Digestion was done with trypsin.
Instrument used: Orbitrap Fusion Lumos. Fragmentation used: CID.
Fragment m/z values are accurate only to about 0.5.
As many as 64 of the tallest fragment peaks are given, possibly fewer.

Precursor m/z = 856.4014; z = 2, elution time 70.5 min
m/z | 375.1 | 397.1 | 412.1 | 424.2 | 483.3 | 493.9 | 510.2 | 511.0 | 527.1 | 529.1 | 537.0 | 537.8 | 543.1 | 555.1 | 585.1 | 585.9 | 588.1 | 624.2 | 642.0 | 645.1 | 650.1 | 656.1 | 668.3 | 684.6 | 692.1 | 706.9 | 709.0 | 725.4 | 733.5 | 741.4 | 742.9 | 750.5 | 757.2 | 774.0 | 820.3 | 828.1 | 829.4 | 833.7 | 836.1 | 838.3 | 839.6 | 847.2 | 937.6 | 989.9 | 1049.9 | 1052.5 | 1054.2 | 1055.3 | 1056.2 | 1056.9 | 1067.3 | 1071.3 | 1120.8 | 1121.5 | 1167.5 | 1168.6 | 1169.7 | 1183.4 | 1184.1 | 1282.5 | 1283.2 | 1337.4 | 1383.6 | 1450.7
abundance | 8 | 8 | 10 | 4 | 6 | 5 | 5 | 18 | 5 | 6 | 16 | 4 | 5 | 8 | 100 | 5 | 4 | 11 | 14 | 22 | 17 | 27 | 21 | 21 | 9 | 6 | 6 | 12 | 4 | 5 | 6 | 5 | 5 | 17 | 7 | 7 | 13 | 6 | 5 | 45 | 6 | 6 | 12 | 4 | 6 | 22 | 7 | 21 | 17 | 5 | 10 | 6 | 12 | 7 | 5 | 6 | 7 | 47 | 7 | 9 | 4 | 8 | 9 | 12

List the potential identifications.
DNVTVMDYEGNVLSR, 0.99

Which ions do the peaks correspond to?
* 375.1 = y3
* 412.1 = b4-H2O
* 511.0 = b5-H2O
* 529.1 = b5
* 588.1 = y5
* 642.0 = b6-H2O or y11 2+
* 645.1 = y6
* 692.1 = y12 2+
* 847.2 = p-H2O 2+
* 1052.5 = y9
* 1067.3 = b9
* 1183.4 = y10
* 1282.5 = y11
* 1337.4 = b12
* 1383.6 = y12
* 1450.7 = b13